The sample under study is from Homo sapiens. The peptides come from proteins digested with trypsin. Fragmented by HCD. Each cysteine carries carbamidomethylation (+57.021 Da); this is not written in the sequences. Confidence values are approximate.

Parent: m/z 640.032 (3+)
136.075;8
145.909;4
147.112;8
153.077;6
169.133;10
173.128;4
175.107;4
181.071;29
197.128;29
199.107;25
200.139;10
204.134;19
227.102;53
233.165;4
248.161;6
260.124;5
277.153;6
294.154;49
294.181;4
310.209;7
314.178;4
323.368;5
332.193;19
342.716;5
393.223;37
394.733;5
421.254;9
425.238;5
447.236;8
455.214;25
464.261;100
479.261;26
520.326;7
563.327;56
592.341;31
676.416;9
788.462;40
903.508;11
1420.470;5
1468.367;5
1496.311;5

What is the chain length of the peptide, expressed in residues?
Peptide length = 17 residues.

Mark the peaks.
[(147.112, "y1 +K"), (204.134, "y2 +G"), (332.193, "y3 +Q"), (479.261, "y4 +F"), (592.341, "y5 +L"), (788.462, "y7 +PV"), (394.733, "y7^2"), (181.071, "b1 +[Carbamyl]-H"), (294.154, "b2 +I"), (393.223, "b3 +V"), (464.261, "b4 +A"), (563.327, "b5 +V"), (676.416, "b6 +L"), (314.178, "y3-H2O"), (153.077, "a1"), (169.133, "PV-CO internal"), (197.128, "PV internal"), (199.107, "PE-CO internal"), (227.102, "PE internal"), (310.209, "VLP internal"), (425.238, "IDPV internal"), (455.214, "PEID internal")]

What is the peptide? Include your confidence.
[Carbamyl]-HIVAVLPEIDPVLFQGK (99%)

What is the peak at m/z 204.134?
m/z 204.134 represents y2, namely the last 2 residues (GK), charge 1+.